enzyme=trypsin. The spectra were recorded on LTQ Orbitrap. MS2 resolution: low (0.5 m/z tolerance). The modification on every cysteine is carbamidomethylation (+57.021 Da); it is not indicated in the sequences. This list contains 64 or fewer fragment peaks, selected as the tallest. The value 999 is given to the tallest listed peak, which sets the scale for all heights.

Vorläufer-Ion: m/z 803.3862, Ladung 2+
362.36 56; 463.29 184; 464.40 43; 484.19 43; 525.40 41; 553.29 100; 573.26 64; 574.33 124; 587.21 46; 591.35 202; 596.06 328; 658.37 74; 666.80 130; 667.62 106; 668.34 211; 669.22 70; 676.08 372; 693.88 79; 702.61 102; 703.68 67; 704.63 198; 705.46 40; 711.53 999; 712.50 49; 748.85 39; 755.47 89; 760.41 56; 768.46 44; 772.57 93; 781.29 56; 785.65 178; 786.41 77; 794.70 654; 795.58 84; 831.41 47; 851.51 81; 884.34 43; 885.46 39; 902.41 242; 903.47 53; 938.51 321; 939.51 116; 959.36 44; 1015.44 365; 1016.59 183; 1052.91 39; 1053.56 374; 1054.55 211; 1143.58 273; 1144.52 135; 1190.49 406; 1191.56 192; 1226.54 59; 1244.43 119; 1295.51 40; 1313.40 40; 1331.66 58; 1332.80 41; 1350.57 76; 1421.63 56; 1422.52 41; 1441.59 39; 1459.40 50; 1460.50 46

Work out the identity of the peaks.
362.36 → y3 +SQK
463.29 → y4 +T
591.35 → y5 +Q
851.51 → y7 +FI
938.51 → y8 +S
1053.56 → y9 +D
1190.49 → y10 +H
596.06 → y10++
1350.57 → y11 +C
676.08 → y11++
1421.63 → y12 +A
711.53 → y12++
553.29 → b5
668.34 → b6 +D
755.47 → b7 +S
902.41 → b8 +F
1015.44 → b9 +I
1143.58 → b10 +Q
1331.66 → b12 +TS
573.26 → y5-H2O
574.33 → y5-NH3
884.34 → b8-H2O
1226.54 → b11-H2O
1441.59 → b13-H2O
525.40 → a5
666.80 → y11-H2O++ or b12++
794.70 → p-H2O++
464.40 → y4 13C
669.22 → b6 13C
903.47 → b8 13C
939.51 → y8 13C
1016.59 → b9 13C
1054.55 → y9 13C
1144.52 → b10 13C
1191.56 → y10 13C
1332.80 → b12 13C
1422.52 → y12 13C

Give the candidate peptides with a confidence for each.
AIACHDSFIQTSQK (0.99)

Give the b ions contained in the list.
b5, b6, b7, b8, b9, b10 and b12.

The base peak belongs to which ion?
m/z 711.53 is labelled y12++, which refers to the last 12 residues (ACHDSFIQTSQK), charge 2+.

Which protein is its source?
Protein S100-A11 (S100a11, P50543), residues 83 to 96.